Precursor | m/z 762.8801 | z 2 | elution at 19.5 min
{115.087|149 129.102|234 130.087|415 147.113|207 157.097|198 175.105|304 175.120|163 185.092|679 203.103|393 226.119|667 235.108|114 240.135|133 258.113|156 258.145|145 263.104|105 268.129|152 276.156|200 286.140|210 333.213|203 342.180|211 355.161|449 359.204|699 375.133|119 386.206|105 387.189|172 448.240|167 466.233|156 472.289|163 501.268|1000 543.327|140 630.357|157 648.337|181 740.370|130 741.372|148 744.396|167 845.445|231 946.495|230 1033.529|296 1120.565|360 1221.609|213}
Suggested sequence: TTTTSSTTNSALPSR
Confidence: 99%
Molecular formula: C60H105N19O27; Calculated monoisotopic mass: 1523.7427 Da; Precursor mass error: +1.9 ppm; Matched intensity: 49%; Protein: RE23625p (HspB8, Q8IQW5); Protein positions: 65-79; Protein's organism: Drosophila melanogaster; Neutral mass: 1523.746 Da
Peak assignments: 175.120 (y1); 359.204 (y3); 472.289 (y4); 543.327 (y5); 630.357 (y6); 744.396 (y7); 845.445 (y8); 946.495 (y9); 1033.529 (y10); 1120.565 (y11); 1221.609 (y12); 203.103 (b2); 342.180 (y3-NH3); 185.092 (b2-H2O); 286.140 (b3-H2O); 387.189 (b4-H2O); 175.105 (a2); 276.156 (a3); 386.206 (int NSAL)

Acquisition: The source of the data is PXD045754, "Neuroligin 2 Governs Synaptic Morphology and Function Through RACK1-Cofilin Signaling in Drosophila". The sample derives from Drosophila melanogaster. The sample: extract: affinity pull-down. The digest was prepared with trypsin. MS/MS on Q Exactive, fragmentation by HCD.